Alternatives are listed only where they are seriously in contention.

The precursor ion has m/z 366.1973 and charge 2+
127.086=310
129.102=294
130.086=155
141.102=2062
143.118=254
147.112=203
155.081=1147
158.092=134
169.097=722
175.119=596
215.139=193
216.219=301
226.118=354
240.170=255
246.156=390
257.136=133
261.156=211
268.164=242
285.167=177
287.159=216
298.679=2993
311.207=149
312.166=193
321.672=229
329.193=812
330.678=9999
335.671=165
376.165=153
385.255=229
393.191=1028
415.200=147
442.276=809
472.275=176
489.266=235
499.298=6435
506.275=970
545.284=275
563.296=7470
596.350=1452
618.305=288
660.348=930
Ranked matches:
- APGIM[Oxidation]AR	confident
PTMs: oxidation on M5 | Formula: C30H54N10O9S | Calculated mass: 730.3796 Da | Intensity explained: 90% | Bond coverage: 6 of 6 | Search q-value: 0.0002 | Protein: ATP synthase subunit alpha (atpA, B9L7Y5) | Residues: 130-136 | Measured neutral mass: 730.380 Da
Fragment annotation:
330.678: y6++
563.296: y5
499.298: y5-CH4SO
298.679: y6-CH4SO++
141.102: a2
596.350: y6-CH4SO
155.081: internal PG
393.191: y3
506.275: y4
660.348: y6
329.193: y3-CH4SO
442.276: y4-CH4SO
169.097: b2
175.119: y1
246.156: y2
226.118: b3
127.086: internal PG-CO
268.164: internal PGI
376.165: y3-NH3
415.200: internal PGIM[Oxidation]
158.092: y1-NH3

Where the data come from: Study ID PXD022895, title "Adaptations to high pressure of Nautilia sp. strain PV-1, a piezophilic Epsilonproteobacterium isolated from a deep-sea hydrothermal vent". Organism(s): Nautilia sp. PV-1. Conditions of this sample: strain: PV-1; material: cells; genome: NZ_CP026530. Enzyme used for proteolysis: trypsin. The peptides were measured on Q Exactive HF.